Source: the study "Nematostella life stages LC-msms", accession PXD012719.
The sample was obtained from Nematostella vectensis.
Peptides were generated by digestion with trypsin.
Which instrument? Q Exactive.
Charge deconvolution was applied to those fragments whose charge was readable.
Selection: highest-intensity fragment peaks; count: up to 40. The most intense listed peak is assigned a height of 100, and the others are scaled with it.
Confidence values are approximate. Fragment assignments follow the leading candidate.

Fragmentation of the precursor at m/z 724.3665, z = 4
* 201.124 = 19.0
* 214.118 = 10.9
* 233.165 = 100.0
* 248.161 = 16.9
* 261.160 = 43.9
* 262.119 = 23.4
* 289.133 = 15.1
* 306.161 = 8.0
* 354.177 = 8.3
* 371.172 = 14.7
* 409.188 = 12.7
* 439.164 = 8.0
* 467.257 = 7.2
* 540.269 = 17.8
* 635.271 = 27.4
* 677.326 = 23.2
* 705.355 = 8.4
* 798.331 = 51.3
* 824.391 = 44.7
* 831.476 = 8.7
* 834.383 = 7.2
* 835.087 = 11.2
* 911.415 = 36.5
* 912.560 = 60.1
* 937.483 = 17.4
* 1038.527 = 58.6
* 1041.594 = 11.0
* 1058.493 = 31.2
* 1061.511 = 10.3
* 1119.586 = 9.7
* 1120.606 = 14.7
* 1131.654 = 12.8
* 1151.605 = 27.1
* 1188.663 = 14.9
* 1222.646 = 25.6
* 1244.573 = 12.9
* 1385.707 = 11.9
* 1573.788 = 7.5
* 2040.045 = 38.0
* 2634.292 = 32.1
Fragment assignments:
internal-LS 201.124
a2 233.165
y2 248.161
b2 261.160
internal-PQQ 354.177
y4 540.269
y5 677.326
y6 824.391
y21+++ 835.087
y7 937.483
y8 1038.527
y9 1151.605
y10 1222.646
y11 1385.707
y13 1573.788
y17 2040.045
y22 2634.292
Peptide: FLMDGYKPQQLSTYALTLFHYETK [0.99]
Mods: none
Theoretical neutral mass: 2893.4361 Da
Intensity explained: 55%
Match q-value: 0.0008
From protein: Rab-like protein 2A (NEMVEDRAFT_v1g163982, A7RXW7)
Species: Nematostella vectensis
Neutral mass: 2893.437 Da